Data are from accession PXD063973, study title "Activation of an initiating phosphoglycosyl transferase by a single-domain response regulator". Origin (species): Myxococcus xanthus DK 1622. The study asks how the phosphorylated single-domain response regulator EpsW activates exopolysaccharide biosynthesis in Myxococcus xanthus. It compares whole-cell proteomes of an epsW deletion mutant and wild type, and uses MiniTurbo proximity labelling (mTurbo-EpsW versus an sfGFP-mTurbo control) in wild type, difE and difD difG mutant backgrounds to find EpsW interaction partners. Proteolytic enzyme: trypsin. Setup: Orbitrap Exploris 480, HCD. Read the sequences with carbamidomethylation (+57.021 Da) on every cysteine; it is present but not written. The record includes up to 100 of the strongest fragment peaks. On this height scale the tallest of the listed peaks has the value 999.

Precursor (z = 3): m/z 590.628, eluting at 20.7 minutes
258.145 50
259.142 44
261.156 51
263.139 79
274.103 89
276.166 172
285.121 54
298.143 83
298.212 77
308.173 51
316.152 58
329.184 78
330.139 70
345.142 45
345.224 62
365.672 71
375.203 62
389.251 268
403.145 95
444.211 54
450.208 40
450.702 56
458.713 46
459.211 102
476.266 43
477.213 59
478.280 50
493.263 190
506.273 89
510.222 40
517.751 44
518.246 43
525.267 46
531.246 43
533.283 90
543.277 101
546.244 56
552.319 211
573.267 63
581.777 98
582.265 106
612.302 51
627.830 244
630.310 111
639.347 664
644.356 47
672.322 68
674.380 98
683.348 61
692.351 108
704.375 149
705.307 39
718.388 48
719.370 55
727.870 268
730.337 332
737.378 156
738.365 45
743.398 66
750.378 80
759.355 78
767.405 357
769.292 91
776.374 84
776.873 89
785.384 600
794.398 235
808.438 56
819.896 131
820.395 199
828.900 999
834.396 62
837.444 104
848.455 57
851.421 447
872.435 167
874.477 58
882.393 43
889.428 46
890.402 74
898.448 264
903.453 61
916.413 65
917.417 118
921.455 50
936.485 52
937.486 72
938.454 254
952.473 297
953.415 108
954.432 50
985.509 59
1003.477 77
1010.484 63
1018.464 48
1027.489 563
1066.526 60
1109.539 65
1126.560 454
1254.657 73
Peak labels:
  276.166 y2
  389.251 y3
  552.319 y4
  639.347 y5
  767.405 y6
  898.448 y7
  1027.489 y8
  1126.560 y9
  1254.657 y10
  627.830 y10 2+
  692.351 y11 2+
  727.870 y12 2+
  785.384 y13 2+
  828.900 y14 2+
  316.152 b3
  743.398 b7
  872.435 b8
  1003.477 b9
  259.142 y2-NH3
  750.378 y6-NH3
  375.203 y6-H2O 2+
  1109.539 y9-NH3
  683.348 y11-H2O 2+
  776.374 y13-H2O 2+
  776.873 y13-NH3 2+
  819.896 y14-H2O 2+
  298.143 b3-H2O
  258.145 int EK
  274.103 int SDA
  329.184 int AEK
  403.145 int SDAE
  444.211 int DAEK
  820.395 y14-H2O 2+ M+1
Proposed peptide: LSDAEKVEMQSYITR
Estimated probability: 99%
Mods: none
Molecular formula: C75H124N20O27S
Monoisotopic mass: 1768.8665 Da
Bond coverage: 13 of 14
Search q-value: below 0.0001
Protein's organism: Myxococcus xanthus
Measured neutral mass: 1768.862 Da
Residues whose order the peaks leave open: T14-R15
Further peaks fit a co-eluting peptide: TQDYGLDITR, 2+, precursor 591.30. Ions: b3 345.142, y6 674.380, y7 837.444, y8 952.473